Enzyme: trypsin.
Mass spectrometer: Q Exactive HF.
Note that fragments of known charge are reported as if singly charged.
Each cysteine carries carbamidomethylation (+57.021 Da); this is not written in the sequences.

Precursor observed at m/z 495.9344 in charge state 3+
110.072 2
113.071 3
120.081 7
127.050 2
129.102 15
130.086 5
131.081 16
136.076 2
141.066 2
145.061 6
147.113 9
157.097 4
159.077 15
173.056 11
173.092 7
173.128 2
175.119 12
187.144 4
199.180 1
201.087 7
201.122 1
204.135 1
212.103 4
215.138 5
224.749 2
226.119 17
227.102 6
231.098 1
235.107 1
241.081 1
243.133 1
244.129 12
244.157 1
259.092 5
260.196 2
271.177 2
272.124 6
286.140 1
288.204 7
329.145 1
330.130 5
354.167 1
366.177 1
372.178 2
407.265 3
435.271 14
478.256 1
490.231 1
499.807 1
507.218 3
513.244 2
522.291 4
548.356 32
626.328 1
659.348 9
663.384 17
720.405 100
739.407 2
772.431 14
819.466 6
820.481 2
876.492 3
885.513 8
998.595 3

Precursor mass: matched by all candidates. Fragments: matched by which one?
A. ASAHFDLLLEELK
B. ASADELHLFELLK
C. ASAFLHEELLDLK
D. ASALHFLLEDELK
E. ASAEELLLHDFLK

The answer is E, ASAEELLLHDFLK. Matched b and y ions stand at 3 for A, 4 for B, 3 for C, 3 for D and 11 for E.

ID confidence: 99%
Ions assigned:
| m/z | ion |
|---|---|
| 110.07 | immonium H |
| 120.08 | immonium F |
| 129.10 | y1-H2O |
| 130.09 | y1-NH3 |
| 131.08 | a2 |
| 141.07 | b2-H2O |
| 147.11 | y1 |
| 159.08 | b2 |
| 204.14 | y3²⁺ |
| 212.10 | b3-H2O |
| 260.20 | y2 |
| 330.13 | internal-AEE |
| 354.17 | internal-EEL-H2O |
| 366.18 | internal-LHD |
| 372.18 | internal-EEL |
| 407.27 | y3 |
| 499.81 | y8²⁺ |
| 513.24 | internal-LHDF |
| 522.29 | y4 |
| 659.35 | y5 |
| 772.43 | y6 |
| 885.51 | y7 |
| 998.60 | y8 |